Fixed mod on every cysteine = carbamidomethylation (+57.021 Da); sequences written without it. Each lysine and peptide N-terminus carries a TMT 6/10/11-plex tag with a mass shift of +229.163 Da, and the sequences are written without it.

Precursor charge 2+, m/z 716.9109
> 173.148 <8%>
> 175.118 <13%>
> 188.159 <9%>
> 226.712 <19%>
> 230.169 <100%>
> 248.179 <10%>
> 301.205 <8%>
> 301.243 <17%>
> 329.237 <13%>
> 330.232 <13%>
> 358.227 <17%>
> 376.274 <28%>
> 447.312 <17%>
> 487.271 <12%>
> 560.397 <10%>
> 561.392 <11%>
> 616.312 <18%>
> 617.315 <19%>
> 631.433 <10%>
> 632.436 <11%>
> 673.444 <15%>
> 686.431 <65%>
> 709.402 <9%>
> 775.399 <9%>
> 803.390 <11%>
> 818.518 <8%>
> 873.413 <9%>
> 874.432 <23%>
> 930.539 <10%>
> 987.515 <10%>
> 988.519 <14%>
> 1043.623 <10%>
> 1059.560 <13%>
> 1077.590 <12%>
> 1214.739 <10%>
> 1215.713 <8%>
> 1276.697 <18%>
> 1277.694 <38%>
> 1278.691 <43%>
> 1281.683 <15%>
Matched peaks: y1 = 376.274, y2 = 447.312, y3 = 560.397, y4 = 631.433, b1 = 358.227, b2 = 487.271, b3 = 616.312, a1 = 330.232, intact tag = 230.169
Sequences that fit:
  QEEWALAK (99%)
Chemical formula: C60[13C]8H107N13[15N]2O18; Precursor error: -3.8 ppm; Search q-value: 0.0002; Observed mass: 1431.807 Da; Stretches of unproven order: none

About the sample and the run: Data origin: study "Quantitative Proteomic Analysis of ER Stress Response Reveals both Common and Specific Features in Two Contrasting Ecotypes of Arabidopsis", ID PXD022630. The sample under study is from Arabidopsis thaliana. Whole 9-day-old seedlings treated 12 h with 5 µg/mL tunicamycin or untreated; urea lysis, TCA precipitation, trypsin digestion, TMT labelling, high-pH reverse-phase fractionation, nanoLC-MS/MS on Q Exactive Plus. Sample details: material: whole seedlings. Enzyme used for proteolysis: trypsin. Peptides were fragmented with HCD.